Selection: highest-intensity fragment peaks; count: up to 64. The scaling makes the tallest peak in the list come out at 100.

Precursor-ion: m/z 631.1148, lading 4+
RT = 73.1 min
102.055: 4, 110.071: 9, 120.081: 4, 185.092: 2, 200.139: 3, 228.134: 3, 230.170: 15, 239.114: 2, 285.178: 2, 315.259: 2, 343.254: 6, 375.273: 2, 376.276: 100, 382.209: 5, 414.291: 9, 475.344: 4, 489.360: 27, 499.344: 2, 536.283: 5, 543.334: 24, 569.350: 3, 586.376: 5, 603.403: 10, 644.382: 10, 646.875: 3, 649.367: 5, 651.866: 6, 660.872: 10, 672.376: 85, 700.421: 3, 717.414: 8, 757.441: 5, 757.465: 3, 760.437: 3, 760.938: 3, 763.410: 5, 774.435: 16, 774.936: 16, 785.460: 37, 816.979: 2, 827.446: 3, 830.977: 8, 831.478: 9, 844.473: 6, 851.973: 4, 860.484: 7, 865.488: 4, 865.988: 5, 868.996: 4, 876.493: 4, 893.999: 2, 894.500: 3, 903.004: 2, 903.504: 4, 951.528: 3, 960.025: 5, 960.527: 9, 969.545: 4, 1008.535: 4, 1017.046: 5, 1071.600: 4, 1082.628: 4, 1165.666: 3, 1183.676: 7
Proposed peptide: [TMT6plex]-LAEELPSLTHLNLSGNNLK[TMT6plex] (prob. 99%)
Modifications: a TMT 6/10/11-plex tag on the N-terminus and a TMT 6/10/11-plex tag on K19
Calculated mass: 2520.4317 Da
Mass error: -0.6 ppm
Bond coverage: 16 of 18
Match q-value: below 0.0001
Protein: Acidic leucine-rich nuclear phosphoprotein 32 family member B (Anp32b, Q9EST5)
Residues: 83-101
Species: Mus musculus
Order not fixed by the main ion series: P6-S7, S14-G15
Assigned peaks: {"376.276": "y1 +K[TMT6plex]", "489.360": "y2 +L", "603.403": "y3 +N", "868.996": "y14++", "343.254": "b1 +[TMT6plex]-L", "414.291": "b2 +A", "543.334": "b3 +E", "672.376": "b4 +E", "785.460": "b5 +L", "969.545": "b7 +PS", "1082.628": "b8 +L", "1183.676": "b9 +T", "660.872": "b10++ +H", "717.414": "b11++ +L", "774.435": "b12++ +N", "830.977": "b13++ +L", "903.004": "b15++ +SG", "960.025": "b16++ +N", "1017.046": "b17++ +N", "586.376": "y3-NH3", "700.421": "y4-NH3", "757.441": "y5-NH3", "844.473": "y6-NH3", "1071.600": "y8-NH3", "860.484": "y14-NH3++", "951.528": "b7-H2O", "1165.666": "b9-H2O", "651.866": "b10-H2O++", "865.488": "b14-H2O++", "865.988": "b14-NH3++", "893.999": "b15-H2O++", "1008.535": "b17-NH3++", "315.259": "a1", "644.382": "a4", "757.465": "a5", "185.092": "PS internal", "200.139": "LN-CO internal", "228.134": "LN internal", "239.114": "TH internal", "536.283": "PSLTH internal", "649.367": "PSLTHL internal", "102.055": "E immonium", "110.071": "H immonium", "230.170": "cleaved tag", "774.936": "b12++ M+1", "831.478": "b13++ M+1", "894.500": "b15-H2O++ M+1", "903.504": "b15++ M+1", "960.527": "b16++ M+1"}

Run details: The sample was obtained from Mus musculus. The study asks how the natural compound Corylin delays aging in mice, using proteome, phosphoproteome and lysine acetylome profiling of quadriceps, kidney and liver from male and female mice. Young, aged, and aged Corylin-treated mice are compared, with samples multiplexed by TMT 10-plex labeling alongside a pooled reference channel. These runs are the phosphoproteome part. Digest: trypsin. MS/MS acquired on Orbitrap Fusion Lumos.